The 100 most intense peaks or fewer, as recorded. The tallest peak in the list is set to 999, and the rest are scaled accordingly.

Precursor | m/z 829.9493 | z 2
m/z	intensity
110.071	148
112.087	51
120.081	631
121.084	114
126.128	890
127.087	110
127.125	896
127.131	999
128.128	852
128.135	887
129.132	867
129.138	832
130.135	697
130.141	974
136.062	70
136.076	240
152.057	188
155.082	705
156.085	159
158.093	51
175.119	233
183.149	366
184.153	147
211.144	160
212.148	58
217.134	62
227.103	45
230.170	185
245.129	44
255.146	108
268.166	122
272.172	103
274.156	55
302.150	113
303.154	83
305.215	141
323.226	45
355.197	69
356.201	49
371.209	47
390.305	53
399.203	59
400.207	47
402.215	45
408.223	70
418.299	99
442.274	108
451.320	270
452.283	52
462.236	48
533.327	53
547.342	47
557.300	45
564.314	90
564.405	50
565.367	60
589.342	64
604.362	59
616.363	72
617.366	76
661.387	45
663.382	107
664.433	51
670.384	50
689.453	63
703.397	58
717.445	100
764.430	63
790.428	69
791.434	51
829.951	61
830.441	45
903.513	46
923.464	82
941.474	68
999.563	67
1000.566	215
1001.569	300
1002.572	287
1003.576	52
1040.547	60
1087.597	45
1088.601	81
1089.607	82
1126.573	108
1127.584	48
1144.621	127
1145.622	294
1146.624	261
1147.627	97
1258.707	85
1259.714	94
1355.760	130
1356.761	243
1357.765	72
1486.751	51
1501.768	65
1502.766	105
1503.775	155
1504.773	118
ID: [TMTpro]-LDQTFPFSLMR [0.90]
Modifications: a TMTpro tag on the N-terminus | Matched intensity: 53% | Cleavages seen: 4 of 10 | From protein: Rhomboid domain-containing protein 2 (RHBDD2, Q6NTF9) | Protein positions: 214-224
Fragment annotation: 175.119 -> y1+; 1126.573 -> y9+; 418.299 -> b1+; 533.327 -> b2+; 661.387 -> b3+; 158.093 -> y1-NH3+; 402.215 -> y3-NH3+; 390.305 -> a1+; 829.951 -> p++; 112.087 -> imm(R-NH3); 120.081 -> imm(F); 305.215 -> cleaved tag; 126.128 -> reporter ion; 127.125 -> reporter ion; 127.131 -> reporter ion; 128.128 -> reporter ion; 128.135 -> reporter ion; 129.132 -> reporter ion; 129.138 -> reporter ion; 130.135 -> reporter ion; 130.141 -> reporter ion; 121.084 -> imm(F) isotope; 1127.584 -> y9+ isotope

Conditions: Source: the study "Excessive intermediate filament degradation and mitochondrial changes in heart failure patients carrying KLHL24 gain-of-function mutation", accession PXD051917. Organism of origin: Homo sapiens. The proteins had been digested by trypsin. The instrument in this experiment was Orbitrap Exploris 480; ions were fragmented by HCD.